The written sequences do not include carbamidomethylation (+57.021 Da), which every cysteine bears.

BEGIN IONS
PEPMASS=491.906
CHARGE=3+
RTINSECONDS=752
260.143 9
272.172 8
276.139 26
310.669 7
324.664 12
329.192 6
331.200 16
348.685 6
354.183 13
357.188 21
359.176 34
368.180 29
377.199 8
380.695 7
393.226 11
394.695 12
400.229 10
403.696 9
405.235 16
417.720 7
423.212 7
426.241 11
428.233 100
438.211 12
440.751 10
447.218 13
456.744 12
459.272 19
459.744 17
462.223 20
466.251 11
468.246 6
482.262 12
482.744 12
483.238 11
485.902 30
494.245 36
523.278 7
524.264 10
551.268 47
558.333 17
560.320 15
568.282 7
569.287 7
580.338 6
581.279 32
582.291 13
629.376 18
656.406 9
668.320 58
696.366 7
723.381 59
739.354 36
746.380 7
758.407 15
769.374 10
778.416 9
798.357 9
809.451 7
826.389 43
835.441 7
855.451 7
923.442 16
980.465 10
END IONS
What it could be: {"RAEHGPSASGMAFR": "99%"}
Cleavages seen: 9 of 13 | Protein match: 4-hydroxyphenylpyruvate dioxygenase (hppD, Q1D8M0) | Residues: 71-84 | Organism: Myxococcus xanthus | Precursor neutral mass: 1472.696 Da
Interpreted peaks: y6 (668.320), b5 (551.268), y8 (826.389), b4 (494.245), y7 (739.354), b7-18^2+ (359.176), y5 (581.279), precursor-18^3+ (485.902), b7^2+ (368.180), b5^2+ (276.139), b3 (357.188), y9^2+ (462.223), y9 (923.442), b9^2+ (447.218), b8-18^2+ (394.695), b6^2+ (324.664), b9-18^2+ (438.211), a4 (466.251), y3 (393.226), y10 (980.465), y4 (524.264), b8^2+ (403.696), a3 (329.192)

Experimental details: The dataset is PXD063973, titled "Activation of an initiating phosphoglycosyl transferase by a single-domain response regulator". This one is from Myxococcus xanthus DK 1622. Experimental condition: strain: DK1622 background; material: cells. Digestion of the proteins employed trypsin. Fragmentation by HCD; spectra measured on Orbitrap Exploris 480.